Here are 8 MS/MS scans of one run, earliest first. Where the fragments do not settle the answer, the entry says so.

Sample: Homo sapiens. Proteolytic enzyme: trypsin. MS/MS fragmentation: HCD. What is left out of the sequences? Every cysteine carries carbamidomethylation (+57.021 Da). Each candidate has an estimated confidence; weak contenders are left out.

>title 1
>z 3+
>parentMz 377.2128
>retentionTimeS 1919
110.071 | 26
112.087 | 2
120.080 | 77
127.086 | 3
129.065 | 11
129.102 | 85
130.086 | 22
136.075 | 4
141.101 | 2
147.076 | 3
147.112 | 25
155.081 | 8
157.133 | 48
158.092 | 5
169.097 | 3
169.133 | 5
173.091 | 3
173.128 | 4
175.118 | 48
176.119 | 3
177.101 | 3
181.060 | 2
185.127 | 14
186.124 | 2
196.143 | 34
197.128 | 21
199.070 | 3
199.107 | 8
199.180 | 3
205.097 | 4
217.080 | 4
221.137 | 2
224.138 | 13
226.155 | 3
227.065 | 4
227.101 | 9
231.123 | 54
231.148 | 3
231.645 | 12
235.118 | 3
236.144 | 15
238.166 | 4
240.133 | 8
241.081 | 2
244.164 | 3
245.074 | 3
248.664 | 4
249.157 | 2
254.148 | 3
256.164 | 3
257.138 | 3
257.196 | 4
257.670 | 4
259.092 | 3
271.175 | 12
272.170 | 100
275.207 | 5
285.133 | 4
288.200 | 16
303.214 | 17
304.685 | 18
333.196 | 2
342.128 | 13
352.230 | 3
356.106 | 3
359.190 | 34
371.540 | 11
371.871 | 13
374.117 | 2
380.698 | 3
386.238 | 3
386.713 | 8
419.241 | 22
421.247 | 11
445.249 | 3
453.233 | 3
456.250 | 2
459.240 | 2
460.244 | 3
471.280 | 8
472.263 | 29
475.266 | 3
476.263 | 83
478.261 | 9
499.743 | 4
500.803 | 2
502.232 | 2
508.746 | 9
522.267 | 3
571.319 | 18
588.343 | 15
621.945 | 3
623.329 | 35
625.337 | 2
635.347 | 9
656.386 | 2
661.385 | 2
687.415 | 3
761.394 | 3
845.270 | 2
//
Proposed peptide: QIKHFGMLR [confident]
Elemental formula: C51H84N16O11S
Calculated mass: 1128.6226 Da
Protein match: Hsp90 co-chaperone Cdc37 (CDC37, Q16543)
Peak identities: 110.071: Imm-H; 112.087: Imm-R-NH3; 120.080: Imm-F; 158.092: y1-NH3; 175.118: y1; 176.119: y1 isotope; 224.138: b2-H2O; 271.175: y2-NH3; 288.200: y2; 352.230: b3-H2O; 371.540: precursor-NH3^3; 371.871: precursor-NH3^3 isotope; 380.698: y6^2; 419.241: y3; 459.240: y4-NH3; 476.263: y4; 478.261: b8^2; 623.329: y5

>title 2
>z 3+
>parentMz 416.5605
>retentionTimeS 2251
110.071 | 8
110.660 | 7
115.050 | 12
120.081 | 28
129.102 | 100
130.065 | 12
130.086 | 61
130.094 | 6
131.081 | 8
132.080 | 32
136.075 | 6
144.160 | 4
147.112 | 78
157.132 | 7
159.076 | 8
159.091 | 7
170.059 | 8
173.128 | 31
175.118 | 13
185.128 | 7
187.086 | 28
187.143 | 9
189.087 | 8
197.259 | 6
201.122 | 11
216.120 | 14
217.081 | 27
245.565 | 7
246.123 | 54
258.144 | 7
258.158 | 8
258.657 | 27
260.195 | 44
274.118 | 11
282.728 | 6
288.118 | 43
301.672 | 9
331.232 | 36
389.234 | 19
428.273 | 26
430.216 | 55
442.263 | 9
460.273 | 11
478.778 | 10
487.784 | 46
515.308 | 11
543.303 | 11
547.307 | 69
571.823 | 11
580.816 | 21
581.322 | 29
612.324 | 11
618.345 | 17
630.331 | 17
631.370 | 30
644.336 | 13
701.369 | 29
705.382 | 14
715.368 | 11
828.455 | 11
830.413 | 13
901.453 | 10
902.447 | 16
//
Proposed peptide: SWRISASEALK [confident]
Elemental formula: C55H90N16O17
Calculated mass: 1246.6670 Da
Protein match: Myosin light chain kinase family member 4 (MYLK4, Q86YV6)
Peak identities: 129.102: y1-H2O; 130.086: y1-NH3; 131.081: int. SA-CO; 147.112: y1; 157.132: int. AL-CO; 159.076: int. SA; 159.091: Imm-W; 173.128: int. IS-CO; 185.128: int. AL; 189.087: int. SE-CO; 201.122: int. IS; 217.081: int. SE; 246.123: a2; 260.195: y2; 274.118: b2; 288.118: int. ASE; 331.232: y3; 430.216: b3; 442.263: y4-H2O; 460.273: y4; 478.778: y9-H2O^2; 487.784: y9^2; 515.308: a4; 543.303: b4; 547.307: y5; 571.823: y10-H2O^2; 580.816: y10^2; 581.322: y10^2 isotope; 612.324: b5-H2O; 618.345: y6; 630.331: b5; 701.369: b6; 705.382: y7

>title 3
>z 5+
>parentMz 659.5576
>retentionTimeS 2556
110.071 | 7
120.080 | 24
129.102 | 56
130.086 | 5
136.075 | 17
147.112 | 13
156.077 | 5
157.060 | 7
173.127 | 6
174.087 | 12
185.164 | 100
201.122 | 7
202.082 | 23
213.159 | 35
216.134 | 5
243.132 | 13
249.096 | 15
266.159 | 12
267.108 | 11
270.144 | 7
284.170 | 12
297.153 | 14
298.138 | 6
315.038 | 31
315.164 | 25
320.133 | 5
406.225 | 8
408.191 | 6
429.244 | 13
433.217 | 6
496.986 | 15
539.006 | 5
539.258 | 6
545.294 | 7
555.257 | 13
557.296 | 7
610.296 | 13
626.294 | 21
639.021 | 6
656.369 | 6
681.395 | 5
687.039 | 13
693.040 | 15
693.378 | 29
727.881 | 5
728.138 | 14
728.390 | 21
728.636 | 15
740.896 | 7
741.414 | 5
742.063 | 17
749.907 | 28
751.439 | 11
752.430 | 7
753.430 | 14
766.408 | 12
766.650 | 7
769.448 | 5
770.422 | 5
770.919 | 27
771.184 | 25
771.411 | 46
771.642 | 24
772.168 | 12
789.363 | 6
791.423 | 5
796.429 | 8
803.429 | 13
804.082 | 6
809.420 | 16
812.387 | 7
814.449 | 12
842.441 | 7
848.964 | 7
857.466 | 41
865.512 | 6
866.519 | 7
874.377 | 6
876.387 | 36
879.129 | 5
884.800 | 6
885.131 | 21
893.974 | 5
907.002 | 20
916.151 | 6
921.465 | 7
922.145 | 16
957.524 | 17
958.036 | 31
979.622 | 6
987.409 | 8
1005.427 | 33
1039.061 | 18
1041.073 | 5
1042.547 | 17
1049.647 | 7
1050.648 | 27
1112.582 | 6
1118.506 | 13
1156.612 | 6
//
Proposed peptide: IVTAKQGAVNSFYTVSKTEILGGGRFGQVHK at M+1 [probable]
Elemental formula: C148H238N42O43
Calculated mass: 3291.7728 Da
Protein match: Myosin light chain kinase family member 4 (MYLK4, Q86YV6)
Peak identities: 110.071: Imm-H; 120.080: Imm-F; 129.102: y1-H2O; 130.086: y1-NH3; 136.075: Imm-Y; 147.112: y1; 185.164: a2; 213.159: b2; 266.159: y2-H2O; 284.170: y2; 429.244: int. TAKQ; 681.395: b7-NH3; 693.040: y19^3; 693.378: y19^3 isotope; 740.896: b14^2; 742.063: y20^3; 749.907: y14^2; 751.439: b8-H2O; 752.430: b8-NH3; 753.430: b8-NH3 isotope; 769.448: b8; 848.964: y16-NH3^2; 857.466: y16^2; 884.800: y25^3; 885.131: y25^3 isotope; 907.002: y17^2; 957.524: y18^2; 1039.061: y19^2; 1042.547: y10; 1112.582: y20^2

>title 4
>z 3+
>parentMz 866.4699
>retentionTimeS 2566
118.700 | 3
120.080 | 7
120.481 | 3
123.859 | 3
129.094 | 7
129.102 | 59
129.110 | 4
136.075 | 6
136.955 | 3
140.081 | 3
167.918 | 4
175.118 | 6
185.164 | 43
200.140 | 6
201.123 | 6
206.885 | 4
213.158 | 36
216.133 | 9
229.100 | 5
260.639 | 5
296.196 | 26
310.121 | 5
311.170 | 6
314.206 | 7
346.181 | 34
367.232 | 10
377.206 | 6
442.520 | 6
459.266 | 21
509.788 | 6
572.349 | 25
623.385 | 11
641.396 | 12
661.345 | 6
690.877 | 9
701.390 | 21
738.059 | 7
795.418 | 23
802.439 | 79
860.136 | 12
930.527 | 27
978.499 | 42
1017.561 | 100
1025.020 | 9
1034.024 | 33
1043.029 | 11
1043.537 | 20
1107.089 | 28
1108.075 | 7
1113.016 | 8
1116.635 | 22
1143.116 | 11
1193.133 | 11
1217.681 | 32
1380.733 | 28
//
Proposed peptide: IVTAKQGAVNSFYTVSKTEILGGGR at M+1 [probable]
Elemental formula: C115H190N32O36
Calculated mass: 2595.4021 Da
Protein match: Myosin light chain kinase family member 4 (MYLK4, Q86YV6)
Peak identities: 120.080: Imm-F; 136.075: Imm-Y; 175.118: y1; 185.164: a2; 200.140: int. AK; 201.123: int. VT; 213.158: b2; 216.133: int. SK; 296.196: b3-H2O; 314.206: b3; 346.181: y4; 367.232: b4-H2O; 459.266: y5; 572.349: y6; 623.385: b6-H2O; 641.396: b6; 690.877: y13^2; 701.390: y7; 795.418: y23^3; 802.439: y8; 860.136: precursor-H2O^3; 930.527: y9; 978.499: y19^2; 1017.561: y10; 1034.024: y20-NH3^2; 1116.635: y11; 1217.681: y12; 1380.733: y13

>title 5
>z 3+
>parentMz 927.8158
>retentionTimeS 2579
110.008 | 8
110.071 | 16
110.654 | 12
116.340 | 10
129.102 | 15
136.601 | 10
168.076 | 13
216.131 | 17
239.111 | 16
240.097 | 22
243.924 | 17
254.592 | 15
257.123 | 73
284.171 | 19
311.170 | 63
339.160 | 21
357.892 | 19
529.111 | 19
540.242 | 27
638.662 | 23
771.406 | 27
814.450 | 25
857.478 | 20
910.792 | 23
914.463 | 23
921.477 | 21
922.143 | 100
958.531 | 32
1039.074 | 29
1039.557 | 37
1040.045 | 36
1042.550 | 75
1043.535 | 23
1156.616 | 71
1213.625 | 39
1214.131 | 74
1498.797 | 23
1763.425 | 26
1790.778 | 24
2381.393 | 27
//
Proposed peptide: QGAVNSFYTVSKTEILGGGRFGQVHK at M+1 [possible] or QGAVNSFYTVSKTEILGGGRFGQ[+0.9840]VHK [unlikely]
Peak identities for the first candidate: 110.071: Imm-H; 129.102: y1-H2O; 168.076: b2-H2O; 239.111: b3-H2O; 240.097: b3-NH3; 257.123: b3; 284.171: y2; 339.160: b4-NH3; 540.242: b6-NH3; 857.478: y16^2; 921.477: precursor-H2O^3; 1039.074: y19^2; 1042.550: y10; 1498.797: y14

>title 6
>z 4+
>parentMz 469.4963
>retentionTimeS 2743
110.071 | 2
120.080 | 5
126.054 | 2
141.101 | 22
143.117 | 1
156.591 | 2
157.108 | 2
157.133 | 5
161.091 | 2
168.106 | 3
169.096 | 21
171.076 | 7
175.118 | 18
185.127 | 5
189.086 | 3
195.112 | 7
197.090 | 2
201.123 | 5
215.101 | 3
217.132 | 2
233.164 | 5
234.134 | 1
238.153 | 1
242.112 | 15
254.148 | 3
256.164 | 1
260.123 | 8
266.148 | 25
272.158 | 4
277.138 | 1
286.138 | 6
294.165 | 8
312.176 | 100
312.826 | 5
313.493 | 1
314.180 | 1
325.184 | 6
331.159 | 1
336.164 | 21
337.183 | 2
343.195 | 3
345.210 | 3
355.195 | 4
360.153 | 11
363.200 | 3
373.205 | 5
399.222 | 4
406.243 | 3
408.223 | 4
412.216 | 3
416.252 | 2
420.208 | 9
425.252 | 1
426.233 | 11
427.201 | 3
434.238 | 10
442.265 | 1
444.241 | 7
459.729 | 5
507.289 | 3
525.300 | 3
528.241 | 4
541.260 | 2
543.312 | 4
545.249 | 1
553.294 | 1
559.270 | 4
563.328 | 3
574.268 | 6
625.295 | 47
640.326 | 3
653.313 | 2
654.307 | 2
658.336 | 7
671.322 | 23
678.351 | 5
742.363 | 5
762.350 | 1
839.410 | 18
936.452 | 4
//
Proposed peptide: TSALAVDIPAPPAPFDHR [confident]
Elemental formula: C85H131N23O25
Calculated mass: 1873.9686 Da
Protein match: Myosin light chain kinase family member 4 (MYLK4, Q86YV6)
Peak identities: 110.071: Imm-H; 120.080: Imm-F; 141.101: int. PA-CO; 156.591: y2^2; 157.108: y1-H2O; 157.133: int. AL-CO; 161.091: a2; 169.096: int. PA; 171.076: b2-H2O; 175.118: y1; 185.127: int. AL; 189.086: b2; 195.112: int. PP; 215.101: int. VD; 242.112: b3-H2O; 254.148: int. SAL-H2O; 256.164: int. ALA; 260.123: b3; 266.148: int. PAP; 272.158: int. SAL; 286.138: int. AVD; 294.165: y2-H2O; 312.176: y2; 312.826: y8^3; 336.164: y5^2; 337.183: int. APPA; 343.195: int. SALA; 345.210: a4; 355.195: b4-H2O; 360.153: int. PFD; 363.200: int. PAPP; 373.205: b4; 399.222: int. LAVD; 420.208: y7^2; 426.233: b5-H2O; 427.201: y3; 434.238: int. PAPPA; 444.241: b5; 459.729: y8-H2O^2; 525.300: b6-H2O; 528.241: int. PAPFD; 543.312: b6; 574.268: y4; 625.295: int. PPAPFD; 640.326: b7-H2O; 653.313: y5-H2O; 658.336: b7; 671.322: y5; 742.363: y6; 839.410: y7

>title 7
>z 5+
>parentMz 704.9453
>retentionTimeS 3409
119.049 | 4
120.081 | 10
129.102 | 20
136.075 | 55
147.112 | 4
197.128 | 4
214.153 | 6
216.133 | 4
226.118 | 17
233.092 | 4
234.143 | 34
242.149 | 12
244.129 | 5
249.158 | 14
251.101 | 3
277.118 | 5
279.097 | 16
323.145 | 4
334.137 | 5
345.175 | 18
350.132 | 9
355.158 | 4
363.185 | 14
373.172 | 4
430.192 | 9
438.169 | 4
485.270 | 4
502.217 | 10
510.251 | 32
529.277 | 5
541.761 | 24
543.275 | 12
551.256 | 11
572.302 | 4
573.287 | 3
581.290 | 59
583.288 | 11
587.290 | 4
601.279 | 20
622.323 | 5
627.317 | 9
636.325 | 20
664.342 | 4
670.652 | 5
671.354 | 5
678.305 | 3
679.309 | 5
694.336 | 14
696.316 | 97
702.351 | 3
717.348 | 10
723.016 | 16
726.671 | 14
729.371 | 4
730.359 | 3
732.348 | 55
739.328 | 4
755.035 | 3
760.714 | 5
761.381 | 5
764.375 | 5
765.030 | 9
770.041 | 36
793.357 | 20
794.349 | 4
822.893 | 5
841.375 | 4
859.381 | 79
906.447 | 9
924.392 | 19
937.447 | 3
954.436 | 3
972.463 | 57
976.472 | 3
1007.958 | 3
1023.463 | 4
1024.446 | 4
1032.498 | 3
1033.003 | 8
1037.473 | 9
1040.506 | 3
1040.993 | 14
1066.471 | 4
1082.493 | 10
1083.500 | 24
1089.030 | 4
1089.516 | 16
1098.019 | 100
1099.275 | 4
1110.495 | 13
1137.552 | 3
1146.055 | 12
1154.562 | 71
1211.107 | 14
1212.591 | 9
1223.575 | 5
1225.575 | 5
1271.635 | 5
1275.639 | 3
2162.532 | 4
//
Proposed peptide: DKEEVKNEISVMNQLDHANLIQLYDAFESK [confident]
Elemental formula: C153H242N40O53S
Calculated mass: 3519.7192 Da
Protein match: Myosin light chain kinase family member 4 (MYLK4, Q86YV6)
Peak identities: 120.081: Imm-F; 129.102: y1-H2O; 136.075: Imm-Y; 147.112: y1; 214.153: int. QL-CO; 216.133: a2; 226.118: b2-H2O; 234.143: y2; 242.149: int. QL; 244.129: b2; 251.101: int. YD-CO; 277.118: int. FE; 279.097: int. YD; 323.145: int. HAN; 334.137: int. DAF; 345.175: a3; 350.132: int. YDA; 355.158: b3-H2O; 363.185: y3; 373.172: b3; 430.192: y7^2; 438.169: int. DHAN; 485.270: int. KNEI; 502.217: b4; 510.251: y4; 541.761: y9-H2O^2; 543.275: b9^2; 573.287: a5; 581.290: y5; 601.279: b5; 627.317: b11-H2O^2; 636.325: b11^2; 670.652: b17^3; 678.305: y6-H2O; 694.336: b18^3; 696.316: y6; 729.371: b6; 732.348: b19^3; 770.041: b20^3; 822.893: b14^2; 841.375: y7-H2O; 859.381: y7; 954.436: b8-H2O; 972.463: b8; 1032.498: b18-NH3^2; 1040.993: b18^2; 1082.493: y9-H2O; 1083.500: y9-NH3; 1089.030: b19-H2O^2; 1089.516: b19-NH3^2; 1098.019: b19^2; 1146.055: b20-NH3^2; 1154.562: b20^2; 1211.107: b21^2; 1271.635: b11

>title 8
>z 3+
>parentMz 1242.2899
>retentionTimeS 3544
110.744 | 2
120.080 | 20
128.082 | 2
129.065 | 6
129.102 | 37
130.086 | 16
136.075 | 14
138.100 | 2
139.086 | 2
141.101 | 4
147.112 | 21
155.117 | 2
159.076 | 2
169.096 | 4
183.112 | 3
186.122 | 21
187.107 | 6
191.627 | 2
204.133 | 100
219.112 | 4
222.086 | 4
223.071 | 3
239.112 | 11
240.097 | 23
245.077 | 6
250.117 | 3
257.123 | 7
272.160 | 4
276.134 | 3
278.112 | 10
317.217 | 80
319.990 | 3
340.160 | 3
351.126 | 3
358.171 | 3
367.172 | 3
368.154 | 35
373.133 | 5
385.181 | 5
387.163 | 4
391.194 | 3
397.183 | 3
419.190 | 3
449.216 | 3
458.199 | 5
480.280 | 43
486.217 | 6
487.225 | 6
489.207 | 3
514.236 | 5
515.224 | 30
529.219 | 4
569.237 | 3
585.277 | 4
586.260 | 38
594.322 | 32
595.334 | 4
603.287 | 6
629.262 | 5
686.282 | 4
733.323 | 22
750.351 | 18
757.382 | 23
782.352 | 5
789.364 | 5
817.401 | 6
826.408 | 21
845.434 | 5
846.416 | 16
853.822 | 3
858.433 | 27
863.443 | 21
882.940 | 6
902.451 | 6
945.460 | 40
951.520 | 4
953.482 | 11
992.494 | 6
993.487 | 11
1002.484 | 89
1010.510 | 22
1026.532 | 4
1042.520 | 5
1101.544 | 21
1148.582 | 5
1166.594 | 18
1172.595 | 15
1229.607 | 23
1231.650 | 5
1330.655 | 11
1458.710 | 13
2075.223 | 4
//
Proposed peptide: QQQFAFLFGVDEQLLSALVMGATGAVGSTYNYLGK at M+1 [probable]
Elemental formula: C170H259N41O51S
Calculated mass: 3722.8654 Da
Protein match: N-acetylneuraminate lyase (NPL, Q9BXD5)
Peak identities: 120.080: Imm-F; 129.065: int. GA; 129.102: y1-H2O; 130.086: y1-NH3; 136.075: Imm-Y; 147.112: y1; 159.076: int. SA; 186.122: y2-H2O; 187.107: y2-NH3; 204.133: y2; 219.112: int. FA; 239.112: b2-H2O; 240.097: b2-NH3; 245.077: int. DE; 250.117: int. YN-CO; 257.123: b2; 272.160: int. LSA; 276.134: int. QF; 278.112: int. YN; 317.217: y3; 367.172: b3-H2O; 368.154: b3-NH3; 373.133: int. DEQ; 385.181: b3; 391.194: int. NYL; 419.190: int. FGVD; 480.280: y4; 486.217: int. DEQL; 514.236: b4-H2O; 515.224: b4-NH3; 585.277: b5-H2O; 586.260: b5-NH3; 594.322: y5; 603.287: b5; 733.323: b6-NH3; 750.351: b6; 757.382: y6; 845.434: b7-H2O; 846.416: b7-NH3; 858.433: y7; 863.443: b7; 945.460: y8; 992.494: b8-H2O; 993.487: b8-NH3; 1002.484: y9; 1010.510: b8; 1101.544: y10; 1148.582: b10-H2O; 1166.594: b10; 1172.595: y11; 1229.607: y12; 1330.655: y13; 1458.710: y15